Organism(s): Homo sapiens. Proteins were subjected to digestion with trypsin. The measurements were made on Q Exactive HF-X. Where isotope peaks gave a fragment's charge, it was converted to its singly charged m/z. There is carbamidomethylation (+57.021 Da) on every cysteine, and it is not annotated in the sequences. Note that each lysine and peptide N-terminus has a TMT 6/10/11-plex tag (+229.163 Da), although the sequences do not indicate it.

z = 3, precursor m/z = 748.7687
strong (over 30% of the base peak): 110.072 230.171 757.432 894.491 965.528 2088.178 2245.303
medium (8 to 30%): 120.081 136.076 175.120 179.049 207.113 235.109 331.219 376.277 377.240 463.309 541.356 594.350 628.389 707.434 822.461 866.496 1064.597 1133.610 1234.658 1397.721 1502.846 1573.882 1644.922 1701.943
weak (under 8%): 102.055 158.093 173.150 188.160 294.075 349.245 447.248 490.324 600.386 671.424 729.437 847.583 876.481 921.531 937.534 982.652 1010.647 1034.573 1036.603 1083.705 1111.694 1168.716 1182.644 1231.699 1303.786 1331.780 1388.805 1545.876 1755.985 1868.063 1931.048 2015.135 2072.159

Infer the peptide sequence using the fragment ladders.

With a charge of 3+, the precursor at m/z 748.7687 amounts to 2243.284 Da as a neutral molecule.

The y-ion series, read from the C-terminus, with a start of 19.018 (water plus a proton):
y1 175.120: +156.102 = R
y(n) 600.386: +425.266 = residues not identified by this step
y(n) 671.424: +71.038 = A
y(n) 1133.610: +462.186 = residues not identified by this step
y(n) 1234.658: +101.048 = T
y(n) 1397.721: +163.063 = Y
y(n) 1868.063: +470.342 = a mass that would fit K(+229.16) + L/I
Gap between the last y ion and the whole peptide (MH+): 376.23 = F with the terminal +229.16

From a start of one proton (1.007), the b ions read from the N-terminal end:
b1 377.240: +376.233 = F with the terminal +229.16
b2 490.324: +113.084 = L/I
b3 847.583: +357.259 = K(+229.16)
b4 1010.647: +163.064 = Y
b5 1111.694: +101.047 = T
b6 1168.716: +57.022 = G
b7 1331.780: +163.064 = Y
b8 1388.805: +57.025 = G
b9 1502.846: +114.041 = N
b10 1573.882: +71.036 = A
b11 1644.922: +71.040 = A
b12 1701.943: +57.021 = G

The complement of y 175.120 lies 368.24 from b 1701.943: residues not identified by this step

From these steps alone: FLKYTGYGNAAG{368.24}R. Each L may be isoleucine.

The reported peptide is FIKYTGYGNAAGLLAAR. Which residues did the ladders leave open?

The gap of 368.24 is LLAA, calculated 368.242.
Total: 2243.283 Da calculated, 2243.284 Da from the precursor.

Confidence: high, 99%
Assigned peaks: {"y(1) +R": 175.12, "y(6)": 600.39, "y(7) +A": 671.42, "y(12)": 1133.61, "y(13) +T": 1234.66, "y(14) +Y": 1397.72, "y(16) +IK": 1868.06, "b(1) +F": 377.24, "b(2) +I": 490.32, "b(3) +K": 847.58, "b(4) +Y": 1010.65, "b(5) +T": 1111.69, "b(6) +G": 1168.72, "b(7) +Y": 1331.78, "b(8) +G": 1388.81, "b(9) +N": 1502.85, "b(10) +A": 1573.88, "b(11) +A": 1644.92, "b(12) +G": 1701.94, "y(1)-NH3": 158.09, "a(1)": 349.25, "a(4)": 982.65, "a(5)": 1083.71, "a(7)": 1303.79, "imm F": 120.08, "imm Y": 136.08, "cleaved tag": 230.17}